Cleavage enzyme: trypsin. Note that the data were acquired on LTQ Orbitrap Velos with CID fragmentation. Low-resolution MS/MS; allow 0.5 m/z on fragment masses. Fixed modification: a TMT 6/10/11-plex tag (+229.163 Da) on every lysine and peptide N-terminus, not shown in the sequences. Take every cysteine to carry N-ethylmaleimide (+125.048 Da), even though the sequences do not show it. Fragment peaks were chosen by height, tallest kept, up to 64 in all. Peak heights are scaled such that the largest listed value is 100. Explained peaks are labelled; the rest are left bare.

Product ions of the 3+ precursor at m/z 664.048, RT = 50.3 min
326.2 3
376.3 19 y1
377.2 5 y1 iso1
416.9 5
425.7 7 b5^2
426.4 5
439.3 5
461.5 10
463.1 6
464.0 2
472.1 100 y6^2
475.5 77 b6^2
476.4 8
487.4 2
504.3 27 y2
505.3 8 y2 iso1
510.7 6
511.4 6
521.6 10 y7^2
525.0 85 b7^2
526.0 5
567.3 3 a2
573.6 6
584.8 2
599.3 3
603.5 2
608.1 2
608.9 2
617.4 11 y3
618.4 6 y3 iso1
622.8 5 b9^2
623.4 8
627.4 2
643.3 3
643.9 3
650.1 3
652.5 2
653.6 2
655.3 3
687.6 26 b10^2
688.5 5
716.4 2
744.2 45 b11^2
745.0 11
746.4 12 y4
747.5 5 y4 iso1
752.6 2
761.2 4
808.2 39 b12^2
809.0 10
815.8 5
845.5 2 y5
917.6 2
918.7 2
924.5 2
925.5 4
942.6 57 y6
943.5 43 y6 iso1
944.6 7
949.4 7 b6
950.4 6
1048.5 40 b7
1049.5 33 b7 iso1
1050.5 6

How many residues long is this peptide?
It contains 13 residues.

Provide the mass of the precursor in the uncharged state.
1989.122 Da, the result of (m/z minus 1.00728) times 3.

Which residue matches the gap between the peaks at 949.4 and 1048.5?
Gap: 99.1 | Match: valine (V) | Residue mass: 99.1

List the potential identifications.
HCPSAVVPVELQK, probability 0.99